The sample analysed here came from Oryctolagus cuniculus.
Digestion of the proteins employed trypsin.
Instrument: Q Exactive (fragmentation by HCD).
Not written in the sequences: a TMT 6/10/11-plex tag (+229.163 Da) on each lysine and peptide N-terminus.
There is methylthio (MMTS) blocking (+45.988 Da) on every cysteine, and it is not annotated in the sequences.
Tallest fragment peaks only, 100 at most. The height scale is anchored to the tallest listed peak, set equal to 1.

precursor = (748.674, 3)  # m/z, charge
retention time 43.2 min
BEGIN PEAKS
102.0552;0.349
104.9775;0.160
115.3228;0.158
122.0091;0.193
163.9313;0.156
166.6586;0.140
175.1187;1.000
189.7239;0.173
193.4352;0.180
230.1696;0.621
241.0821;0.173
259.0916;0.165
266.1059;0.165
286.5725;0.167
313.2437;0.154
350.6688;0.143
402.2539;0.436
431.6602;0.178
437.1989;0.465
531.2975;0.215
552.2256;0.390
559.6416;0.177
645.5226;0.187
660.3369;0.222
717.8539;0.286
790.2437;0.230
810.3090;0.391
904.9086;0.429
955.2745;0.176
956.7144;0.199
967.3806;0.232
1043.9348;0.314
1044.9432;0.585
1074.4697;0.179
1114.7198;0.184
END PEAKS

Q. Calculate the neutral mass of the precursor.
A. Computed: 2243.000 Da. Method: (m/z − 1.00728) × 3.

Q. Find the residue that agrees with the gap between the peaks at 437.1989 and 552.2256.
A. Gap of 115.0267 observed, consistent with residue mass 115.0269 for aspartate (D).

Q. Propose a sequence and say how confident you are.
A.
1) TKDEEEEDEEDCIR 99%

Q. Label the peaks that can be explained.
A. 102.0552 imm E, 175.1187 y1, 230.1696 tag ion, 402.2539 b3 2+, 437.1989 y3, 531.2975 b5 2+, 552.2256 y4, 660.3369 b7 2+, 717.8539 b8 2+, 810.3090 y6

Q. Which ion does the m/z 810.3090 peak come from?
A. m/z 810.3090 = y6; the last 6 residues (EEDCIR), charge 1+.

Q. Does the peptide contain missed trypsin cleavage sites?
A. Number missed: 1, directly after K2.

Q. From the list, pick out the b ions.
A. b3, b5, b7 and b8.

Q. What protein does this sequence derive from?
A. Alpha-2-macroglobulin (A0A5F9CT93), residues 590 to 603.